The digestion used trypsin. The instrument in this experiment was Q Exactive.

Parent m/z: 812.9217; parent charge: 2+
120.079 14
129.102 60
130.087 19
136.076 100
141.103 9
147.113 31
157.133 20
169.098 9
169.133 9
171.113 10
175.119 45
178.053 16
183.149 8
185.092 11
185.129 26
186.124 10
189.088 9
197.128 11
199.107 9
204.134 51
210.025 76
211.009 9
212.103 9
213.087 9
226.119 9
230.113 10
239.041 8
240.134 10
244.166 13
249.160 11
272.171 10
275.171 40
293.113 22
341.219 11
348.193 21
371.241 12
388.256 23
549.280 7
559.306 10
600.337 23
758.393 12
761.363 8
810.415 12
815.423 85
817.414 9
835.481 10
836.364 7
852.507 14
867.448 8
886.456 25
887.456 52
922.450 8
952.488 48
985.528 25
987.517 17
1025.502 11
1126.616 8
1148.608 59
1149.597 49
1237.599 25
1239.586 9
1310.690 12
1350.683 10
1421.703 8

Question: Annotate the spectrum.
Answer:
  147.113 y1
  204.134 y2
  275.171 y3
  388.256 y4
  600.337 y6
  815.423 y9
  952.488 y10
  1148.608 y12
  185.129 b2
  348.193 b3
  810.415 b7
  867.448 b8
  1025.502 b10
  1237.599 b12
  1350.683 b13
  1421.703 b14
  129.102 y1-H2O
  130.087 y1-NH3
  186.124 y2-H2O
  157.133 a2
  141.103 internal-AP-CO
  169.098 internal-AP
  169.133 internal-PV-CO
  185.092 internal-PD-CO
  197.128 internal-PV
  213.087 internal-PD
  293.113 internal-YE
  549.280 internal-PVHGSA
  136.076 immonium Y

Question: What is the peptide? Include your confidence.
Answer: ALYEPVHGSAPDIAGK 99%

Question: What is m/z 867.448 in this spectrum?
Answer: The ion observed at m/z 867.448 is b8. It represents the first 8 residues (ALYEPVHG), charge 1+.

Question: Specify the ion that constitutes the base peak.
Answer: At m/z 136.076: immonium Y, corresponding to the immonium ion of tyrosine.

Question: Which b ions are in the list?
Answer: b2, b3, b7, b8, b10, b12, b13 and b14.